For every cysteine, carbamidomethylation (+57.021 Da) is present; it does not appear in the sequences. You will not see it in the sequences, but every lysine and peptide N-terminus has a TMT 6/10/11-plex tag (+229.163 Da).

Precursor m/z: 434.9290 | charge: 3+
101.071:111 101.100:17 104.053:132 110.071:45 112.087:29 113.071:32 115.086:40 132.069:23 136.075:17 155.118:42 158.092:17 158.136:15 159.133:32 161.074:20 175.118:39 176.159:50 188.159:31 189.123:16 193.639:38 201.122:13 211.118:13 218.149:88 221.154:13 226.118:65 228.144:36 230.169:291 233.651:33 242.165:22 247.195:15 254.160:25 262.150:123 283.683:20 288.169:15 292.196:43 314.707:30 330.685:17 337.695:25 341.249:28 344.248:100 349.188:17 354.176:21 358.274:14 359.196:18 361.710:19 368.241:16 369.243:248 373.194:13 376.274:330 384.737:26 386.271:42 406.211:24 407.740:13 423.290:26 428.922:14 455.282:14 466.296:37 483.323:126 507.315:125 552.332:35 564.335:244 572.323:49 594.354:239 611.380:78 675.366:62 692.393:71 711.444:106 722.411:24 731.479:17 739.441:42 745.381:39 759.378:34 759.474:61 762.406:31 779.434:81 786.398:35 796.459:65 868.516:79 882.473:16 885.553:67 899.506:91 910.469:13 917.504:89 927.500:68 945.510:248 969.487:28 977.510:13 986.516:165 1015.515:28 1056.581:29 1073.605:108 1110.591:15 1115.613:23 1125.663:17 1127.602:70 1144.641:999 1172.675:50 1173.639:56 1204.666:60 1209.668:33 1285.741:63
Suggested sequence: RPQQGMK
Confidence: 0.99
Runners-up: none close
Elemental formula: C50[13C]8H101N15[15N]2O14S
Calculated monoisotopic mass: 1301.7644 Da
Precursor error: +0.6 ppm
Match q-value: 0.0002
Taxon: Nematostella vectensis
Observed mass: 1301.765 Da
Order not fixed by the main ion series: none
What each peak is:
101.07	immonium Q
104.05	immonium M
112.09	immonium R-17
193.64	b1^2+
230.17	cleaved tag
233.65	b2-17^2+
242.17	b2^2+
254.16	y2^2+
354.18	int. PQQ
358.27	a1
361.71	b4-17^2+
376.27	y1
386.27	b1
428.92	p-18^3+
466.30	b2-17
483.32	b2
507.32	y2
564.34	y3
594.35	b3-17
611.38	b3
675.37	y4-17
692.39	y4
711.44	a4
722.41	b4-17
739.44	b4
779.43	b5-17
796.46	b5
899.51	a6
910.47	b6-17
917.50	y6
927.50	b6

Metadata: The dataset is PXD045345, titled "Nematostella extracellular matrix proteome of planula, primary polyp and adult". Sample organism: Nematostella vectensis. The sample: material: decellularized mesoglea (extracellular matrix). Protease: trypsin. Acquisition instrument: Q Exactive.